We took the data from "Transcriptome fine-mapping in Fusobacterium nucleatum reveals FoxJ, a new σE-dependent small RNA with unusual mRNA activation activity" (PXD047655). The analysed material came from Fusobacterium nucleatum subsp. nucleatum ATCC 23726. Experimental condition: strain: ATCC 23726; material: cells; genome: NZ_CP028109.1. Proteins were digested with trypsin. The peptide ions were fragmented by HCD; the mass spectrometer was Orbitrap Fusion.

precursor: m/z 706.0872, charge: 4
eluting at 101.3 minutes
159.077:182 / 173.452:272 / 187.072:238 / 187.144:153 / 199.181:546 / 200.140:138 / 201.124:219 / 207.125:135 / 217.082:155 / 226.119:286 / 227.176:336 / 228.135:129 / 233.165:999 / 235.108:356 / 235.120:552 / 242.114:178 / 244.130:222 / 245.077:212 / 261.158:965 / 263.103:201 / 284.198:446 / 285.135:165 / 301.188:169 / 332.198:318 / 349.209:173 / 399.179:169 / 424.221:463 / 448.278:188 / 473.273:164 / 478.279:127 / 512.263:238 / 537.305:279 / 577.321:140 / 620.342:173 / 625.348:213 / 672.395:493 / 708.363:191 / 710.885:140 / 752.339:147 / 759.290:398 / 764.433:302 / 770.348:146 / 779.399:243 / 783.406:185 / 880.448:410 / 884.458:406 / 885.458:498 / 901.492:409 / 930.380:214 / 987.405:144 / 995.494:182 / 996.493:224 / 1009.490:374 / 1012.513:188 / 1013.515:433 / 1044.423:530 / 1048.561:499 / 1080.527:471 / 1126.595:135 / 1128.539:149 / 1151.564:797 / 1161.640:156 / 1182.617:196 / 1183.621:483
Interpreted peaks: 261.16 [y2+]; 1044.42 [b9+]; 1048.56 [y8+]; 424.22 [y3+]; 901.49 [y7+]; 884.46 [y7-NH3+]; 759.29 [internal PHSYC(+57.02)N]; 764.43 [y6+]; 537.31 [y4+]; 512.26 [internal IFHN]; 187.07 [b2+]; 244.13 [y2-NH3+]; 930.38 [b8+]; 159.08 [a2+]; 399.18 [internal FHN]; 1161.64 [y9+]; 752.34 [b7-H2O+]; 770.35 [b7+]; 710.89 [y12++]; 478.28 [internal HNIL]
Proposed peptide: ADVPHSYC(+57.02)NLDEGTTIFHNILYNK
Confidence: 99%
Other candidates: n/a
Elemental formula: C125H185N33O40S; Share of listed intensity explained: 33%; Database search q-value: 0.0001; Protein match: DNA-binding helix-turn-helix protein (HMPREF0397_0580, D5RBJ5); Species: Fusobacterium nucleatum; Observed mass: 2820.320 Da; Order not shown by the fragments: A1-D2, V3-Y7, L10-E12, G13-T15, N19-I20, N23-K24